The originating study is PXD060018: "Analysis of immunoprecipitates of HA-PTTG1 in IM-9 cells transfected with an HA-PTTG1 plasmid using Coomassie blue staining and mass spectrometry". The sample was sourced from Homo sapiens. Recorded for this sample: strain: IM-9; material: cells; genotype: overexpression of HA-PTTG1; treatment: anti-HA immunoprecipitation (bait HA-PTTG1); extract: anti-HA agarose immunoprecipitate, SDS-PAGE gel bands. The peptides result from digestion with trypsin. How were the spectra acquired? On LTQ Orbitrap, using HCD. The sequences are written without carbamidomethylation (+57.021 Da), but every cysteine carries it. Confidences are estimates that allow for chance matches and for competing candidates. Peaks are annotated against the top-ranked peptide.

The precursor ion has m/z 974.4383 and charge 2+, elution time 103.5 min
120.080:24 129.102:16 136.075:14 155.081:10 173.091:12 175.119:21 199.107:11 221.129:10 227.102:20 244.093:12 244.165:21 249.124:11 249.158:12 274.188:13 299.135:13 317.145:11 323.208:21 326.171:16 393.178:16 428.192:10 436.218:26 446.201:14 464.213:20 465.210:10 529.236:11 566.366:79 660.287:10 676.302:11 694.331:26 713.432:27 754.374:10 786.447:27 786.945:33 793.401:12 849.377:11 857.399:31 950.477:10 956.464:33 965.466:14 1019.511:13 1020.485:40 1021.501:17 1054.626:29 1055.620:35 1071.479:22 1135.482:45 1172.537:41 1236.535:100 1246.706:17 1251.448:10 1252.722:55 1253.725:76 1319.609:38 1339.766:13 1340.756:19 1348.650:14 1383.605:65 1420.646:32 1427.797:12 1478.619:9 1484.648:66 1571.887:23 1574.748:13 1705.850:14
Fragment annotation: 175.119 (y1 +R); 274.188 (y2 +V); 694.331 (y5 +M(+15.99)SW); 857.399 (y6 +Y); 1135.482 (y8 +DY); 1236.535 (y9 +T); 1383.605 (y10 +F); 1484.648 (y11 +T); 173.091 (b2 +AT); 317.145 (b4 +SG); 464.213 (b5 +F); 793.401 (y6-CH4SO); 956.464 (y7-CH4SO); 1172.537 (y9-CH4SO); 1319.609 (y10-CH4SO); 1420.646 (y11-CH4SO); 155.081 (b2-H2O); 299.135 (b4-H2O); 446.201 (b5-H2O); 436.218 (a5); 393.178 (int(TSGF)); 120.080 (Imm-F); 136.075 (Imm-Y)
Rank 1: ATSGFTFTDYYM(+15.99)SWVR
Match confidence: more likely than not, 80%
Other candidates: ATSGFTFTDYYMSW(+15.99)VR - less likely, 10%
Measured neutral mass: 1946.862 Da